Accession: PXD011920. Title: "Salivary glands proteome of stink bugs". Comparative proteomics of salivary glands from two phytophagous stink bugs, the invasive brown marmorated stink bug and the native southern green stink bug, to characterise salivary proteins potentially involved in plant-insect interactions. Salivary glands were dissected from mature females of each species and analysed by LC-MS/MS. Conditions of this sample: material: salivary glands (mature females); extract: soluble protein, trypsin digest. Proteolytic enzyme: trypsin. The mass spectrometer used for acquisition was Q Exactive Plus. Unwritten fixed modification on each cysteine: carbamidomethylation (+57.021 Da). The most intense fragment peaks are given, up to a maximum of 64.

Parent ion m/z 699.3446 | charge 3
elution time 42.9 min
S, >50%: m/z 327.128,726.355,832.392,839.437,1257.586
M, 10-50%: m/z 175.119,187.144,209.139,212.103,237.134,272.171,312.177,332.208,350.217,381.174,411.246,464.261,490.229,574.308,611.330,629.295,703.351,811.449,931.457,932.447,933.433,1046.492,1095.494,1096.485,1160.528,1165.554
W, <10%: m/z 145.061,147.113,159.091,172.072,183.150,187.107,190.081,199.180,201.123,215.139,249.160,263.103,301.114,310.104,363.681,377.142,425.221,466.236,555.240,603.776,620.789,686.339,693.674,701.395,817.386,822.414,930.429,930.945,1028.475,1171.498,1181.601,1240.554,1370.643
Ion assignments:
mz,ion
175.12,y1
312.18,y2
411.25,y3
574.31,y4
703.35,y5
832.39,y6
931.46,y7
466.24,y7++
1046.49,y8
1160.53,y9
1257.59,y10
629.30,y10++
237.13,b2
350.22,b3
464.26,b4
611.33,b5
726.36,b6
363.68,b6++
839.44,b7
1165.55,b10
1028.48,y8-H2O
1240.55,y10-NH3
620.79,y10-NH3++
332.21,b3-H2O
822.41,b7-NH3
209.14,a2
811.45,a7
693.67,p-NH3+++
212.10,internal PN
263.10,internal FD
327.13,internal PND
377.14,internal NFD
490.23,internal INFD
555.24,internal PNDVE
Likeliest peptide: HVINFDLPNDVEEYVHR (prob. 0.99)
Modifications: none
Molecular formula: C94H138N26O29
Precursor error: -0.2 ppm
Intensity explained: 80%
Bond coverage: 15 of 16
Order not fixed by the main ion series: H1-V2